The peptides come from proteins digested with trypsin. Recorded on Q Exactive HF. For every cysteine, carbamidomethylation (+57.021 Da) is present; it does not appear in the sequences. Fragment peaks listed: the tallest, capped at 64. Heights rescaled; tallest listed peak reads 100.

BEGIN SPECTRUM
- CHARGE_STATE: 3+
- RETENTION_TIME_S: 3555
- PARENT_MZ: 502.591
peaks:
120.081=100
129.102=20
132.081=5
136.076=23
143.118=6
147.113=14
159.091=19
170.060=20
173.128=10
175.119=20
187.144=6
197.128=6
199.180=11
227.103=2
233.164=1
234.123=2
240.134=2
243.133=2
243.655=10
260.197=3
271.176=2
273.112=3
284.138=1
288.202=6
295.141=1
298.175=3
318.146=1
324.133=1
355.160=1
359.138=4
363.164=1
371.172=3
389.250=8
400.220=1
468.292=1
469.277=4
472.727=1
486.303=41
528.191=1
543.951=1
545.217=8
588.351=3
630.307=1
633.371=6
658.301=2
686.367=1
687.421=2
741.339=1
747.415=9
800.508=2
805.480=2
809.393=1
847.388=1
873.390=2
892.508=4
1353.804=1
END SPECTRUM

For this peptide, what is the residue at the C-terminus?
R, that is, arginine.

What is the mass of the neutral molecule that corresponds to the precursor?
1504.751 Da; that is (m/z − 1.00728) times 3.

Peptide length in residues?
13 amino acid residues.

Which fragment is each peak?
immonium F 120.081, y4 486.303, y1 175.119, immonium W 159.091, y4^2+ 243.655, y6 747.415, y3 389.250, b5 545.217, y5 633.371, y2 288.202, internal PGGM[Oxidation] 359.138, y4-NH3 469.277, b8 873.390, b6 658.301, y2-NH3 271.176, b7-H2O 741.339, internal GM[Oxidation]L 318.146, b2 284.138, b8-CH4SO 809.393, a6 630.307, internal TNF 363.164, y4-H2O 468.292

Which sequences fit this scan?
WPGGM[Oxidation]LTNFPTIR
Est. probability: 99%
Alternative assignments: none in contention

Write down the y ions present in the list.
y1, y2, y3, y4, y5 and y6.

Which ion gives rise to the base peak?
The ion observed at m/z 120.081 is immonium F. It represents the immonium ion of phenylalanine.

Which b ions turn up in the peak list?
b2, b5, b6 and b8.

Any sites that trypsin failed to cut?
No site was missed.